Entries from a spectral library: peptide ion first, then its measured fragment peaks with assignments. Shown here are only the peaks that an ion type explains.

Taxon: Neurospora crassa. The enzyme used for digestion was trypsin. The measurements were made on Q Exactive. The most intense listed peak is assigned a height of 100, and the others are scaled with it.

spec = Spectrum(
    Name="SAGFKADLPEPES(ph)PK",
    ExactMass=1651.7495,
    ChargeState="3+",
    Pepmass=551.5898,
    peak_list=[(102.056, 9, "immonium E"), (120.081, 42, "immonium F"), (129.103, 100, "y1-H2O"), (130.087, 11, "y1-NH3"), (131.082, 66, "a2"), (147.113, 36, "y1"), (159.077, 35, "b2"), (216.099, 9, "b3"), (244.165, 12, "y2"), (313.188, 38, "y3-H3PO4"), (319.133, 10, "y5++"), (339.165, 14, "b7++"), (428.255, 8, "KADL internal"), (539.282, 82, "y5-H3PO4"), (637.261, 29, "y5"), (677.328, 39, "b7"), (790.413, 14, "b8")]
)
Estimated probability: 0.99

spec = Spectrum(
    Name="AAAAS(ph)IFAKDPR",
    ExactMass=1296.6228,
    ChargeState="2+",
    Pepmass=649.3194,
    peak_list=[(112.087, 3, "immonium R-NH3"), (115.087, 5, "a2"), (120.081, 5, "immonium F"), (143.082, 7, "b2"), (157.109, 1, "y1-H2O"), (158.092, 3, "y1-NH3"), (175.119, 22, "y1"), (200.140, 2, "AK internal"), (214.119, 5, "b3"), (255.144, 5, "y2-NH3"), (272.172, 100, "y2"), (285.157, 1, "b4"), (354.178, 2, "b5-H3PO4"), (462.237, 3, "FAKD internal"), (467.263, 4, "b6-H3PO4"), (586.334, 2, "y5"), (614.329, 3, "b7-H3PO4"), (685.370, 2, "b8-H3PO4"), (733.402, 2, "y6"), (928.494, 7, "b10-H3PO4")]
)
Estimated probability: 0.99

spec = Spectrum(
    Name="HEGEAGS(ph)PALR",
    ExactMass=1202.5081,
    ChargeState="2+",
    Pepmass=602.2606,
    peak_list=[(102.056, 1, "immonium E"), (110.072, 100, "immonium H"), (112.087, 3, "immonium R-NH3"), (157.108, 2, "y1-H2O"), (158.092, 3, "y1-NH3"), (175.119, 26, "y1"), (239.114, 23, "a2"), (249.098, 17, "b2-H2O"), (267.109, 41, "b2"), (271.176, 3, "y2-NH3"), (288.204, 5, "y2"), (306.120, 5, "b3-H2O"), (324.128, 1, "b3"), (425.178, 1, "a4"), (439.267, 3, "y4-NH3"), (453.173, 5, "b4"), (456.293, 37, "y4"), (524.213, 1, "b5"), (553.276, 15, "precursor-H3PO4++"), (582.336, 6, "y6-H3PO4"), (650.254, 8, "b7-H3PO4"), (653.376, 11, "y7-H3PO4"), (782.415, 4, "y8-H3PO4"), (818.338, 1, "b9-H3PO4"), (839.437, 35, "y9-H3PO4"), (968.480, 22, "y10-H3PO4")]
)
Estimated probability: 0.99

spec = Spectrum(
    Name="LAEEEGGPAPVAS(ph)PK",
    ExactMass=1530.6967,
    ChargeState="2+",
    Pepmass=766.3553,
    peak_list=[(102.055, 28, "immonium E"), (129.102, 4, "y1-H2O"), (147.113, 3, "y1"), (155.081, 7, "GP internal"), (157.134, 70, "a2"), (169.098, 3, "PA internal"), (169.133, 12, "PV-CO internal"), (171.113, 4, "VA internal"), (173.093, 16, "AE-CO internal"), (185.129, 100, "b2"), (187.071, 4, "EG internal"), (197.129, 9, "PV internal"), (201.087, 37, "AE internal"), (212.104, 3, "GGP internal"), (226.155, 3, "y2-H2O"), (231.098, 15, "EE-CO internal"), (241.082, 41, "EE-H2O internal"), (244.166, 15, "y2"), (259.092, 40, "EE internal"), (268.166, 8, "APV internal"), (283.141, 3, "GGPA internal"), (286.176, 4, "a3"), (312.121, 2, "AEE-H2O internal"), (313.188, 12, "y3-H3PO4"), (314.171, 27, "b3"), (330.130, 20, "AEE internal"), (370.125, 11, "EEE-H2O internal"), (384.225, 44, "y4-H3PO4"), (388.136, 10, "EEE internal"), (411.166, 11, "y3"), (415.217, 3, "a4"), (423.712, 4, "y8++"), (443.214, 10, "b4"), (459.173, 3, "AEEE internal"), (482.203, 9, "y4"), (483.292, 3, "y5-H3PO4"), (536.250, 2, "y11-H2O++"), (580.346, 75, "y6-H3PO4"), (651.383, 4, "y7-H3PO4"), (678.323, 52, "y6"), (748.439, 38, "y8-H3PO4"), (805.457, 22, "y9-H3PO4"), (846.412, 22, "y8"), (862.479, 59, "y10-H3PO4"), (903.427, 13, "y9"), (960.453, 28, "y10"), (991.523, 21, "y11-H3PO4"), (1071.484, 8, "y11-H2O"), (1120.567, 9, "y12-H3PO4"), (1249.609, 4, "y13-H3PO4")]
)
Estimated probability: 0.99

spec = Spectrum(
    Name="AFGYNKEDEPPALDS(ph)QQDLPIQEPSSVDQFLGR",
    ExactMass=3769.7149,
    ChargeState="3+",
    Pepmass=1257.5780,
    peak_list=[(101.072, 18, "immonium Q"), (120.081, 43, "immonium F"), (136.076, 21, "immonium Y"), (175.120, 36, "y1"), (191.118, 7, "a2"), (219.114, 4, "b2"), (232.141, 27, "y2"), (266.151, 12, "PPA internal"), (276.135, 11, "b3"), (339.203, 26, "PIQ internal"), (345.225, 7, "y3"), (468.245, 22, "PIQE internal"), (492.296, 6, "y4"), (494.263, 12, "PPALD internal"), (603.325, 5, "y5-NH3"), (620.356, 27, "y5"), (735.377, 18, "y6"), (765.360, 4, "b14-H2O++"), (792.370, 7, "b7-H2O"), (921.480, 6, "y8"), (925.410, 6, "b8"), (1008.520, 6, "y9"), (1054.449, 22, "b9"), (1088.542, 4, "y10-NH3"), (1105.564, 100, "y10"), (1234.611, 18, "y11"), (1362.674, 15, "y12"), (1572.815, 30, "y14")]
)
Estimated probability: 0.99

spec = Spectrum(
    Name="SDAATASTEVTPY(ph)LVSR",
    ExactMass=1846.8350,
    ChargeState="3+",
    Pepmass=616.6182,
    peak_list=[(102.055, 14, "immonium E"), (112.088, 3, "immonium R-NH3"), (136.076, 9, "immonium Y"), (158.093, 3, "y1-NH3"), (175.072, 17, "a2"), (175.119, 25, "y1"), (203.067, 42, "b2"), (216.042, 3, "immonium Y(ph)"), (244.138, 3, "y2-H2O"), (262.151, 18, "y2"), (274.104, 34, "b3"), (345.140, 3, "b4"), (361.219, 7, "y3"), (407.697, 100, "y6++"), (428.179, 3, "b5-H2O"), (454.174, 11, "PY(ph)L internal"), (458.219, 12, "y7++"), (474.301, 20, "y4"), (499.214, 9, "b6-H2O"), (517.225, 3, "b6"), (553.246, 9, "PY(ph)LV internal"), (717.335, 17, "y5"), (814.386, 71, "y6"), (915.437, 24, "y7"), (1014.496, 7, "y8")]
)
Estimated probability: 0.99